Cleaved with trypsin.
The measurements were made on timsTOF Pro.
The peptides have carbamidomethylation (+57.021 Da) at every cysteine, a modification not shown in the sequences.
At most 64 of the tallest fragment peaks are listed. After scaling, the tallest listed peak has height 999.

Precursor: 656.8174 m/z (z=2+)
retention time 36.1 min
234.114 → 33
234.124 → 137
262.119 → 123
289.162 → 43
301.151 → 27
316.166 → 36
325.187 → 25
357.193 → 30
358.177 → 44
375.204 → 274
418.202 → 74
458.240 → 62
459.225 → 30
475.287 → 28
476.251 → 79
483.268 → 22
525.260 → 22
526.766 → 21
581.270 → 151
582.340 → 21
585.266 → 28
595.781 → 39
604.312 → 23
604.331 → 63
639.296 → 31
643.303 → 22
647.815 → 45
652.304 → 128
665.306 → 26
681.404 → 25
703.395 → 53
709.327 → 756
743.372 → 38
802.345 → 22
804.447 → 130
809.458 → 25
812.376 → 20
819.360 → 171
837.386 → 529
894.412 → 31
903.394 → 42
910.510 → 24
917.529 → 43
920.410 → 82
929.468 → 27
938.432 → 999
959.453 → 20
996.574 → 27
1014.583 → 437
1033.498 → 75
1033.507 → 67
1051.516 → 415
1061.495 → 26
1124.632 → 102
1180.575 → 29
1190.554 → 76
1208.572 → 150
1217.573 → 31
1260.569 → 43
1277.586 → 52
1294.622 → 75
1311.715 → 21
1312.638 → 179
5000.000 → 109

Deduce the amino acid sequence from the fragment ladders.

In neutral form, the 2+ precursor at m/z 656.8174 has a mass of 1311.620 Da.

y ladder (C-terminus first), start = water + proton (19.018):
y2 289.162: +270.144 = tentatively N + R, order unknown
y3 418.202: +129.040 = E
y4 581.270: +163.068 = Y
y5 652.304: +71.034 = A
y6 709.327: +57.023 = G
y7 837.386: +128.059 = Q
y8 938.432: +101.046 = T
y9 1051.516: +113.084 = L/I
Step from the last y ion to MH+: 261.11 = tentatively F + N, order unknown

The b series is read from the N-terminus and starts from a proton (1.007):
b2 262.119: +261.112 = tentatively F + N, order unknown
b3 375.204: +113.085 = L/I
b4 476.251: +101.047 = T
b5 604.312: +128.061 = Q

Sequence with mass gaps: <261.112>LTQGAYE<270.144>. I and L are not distinguished.

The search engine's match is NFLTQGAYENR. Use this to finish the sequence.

The gap of 261.112 is NF, calculated 261.111.
The gap of 270.144 is NR, calculated 270.144.
The peptide's calculated mass is 1311.621 Da.

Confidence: 99%
Marked peaks:
234.124 → a2
262.119 → b2
289.162 → y2
357.193 → b3-H2O
358.177 → b3-NH3
375.204 → b3
418.202 → y3
458.240 → b4-H2O
459.225 → b4-NH3
476.251 → b4
581.270 → y4
604.312 → b5
647.815 → p-H2O++
652.304 → y5
709.327 → y6
837.386 → y7
938.432 → y8
1033.507 → y9-H2O
1051.516 → y9
1180.575 → y10-H2O
1312.638 → p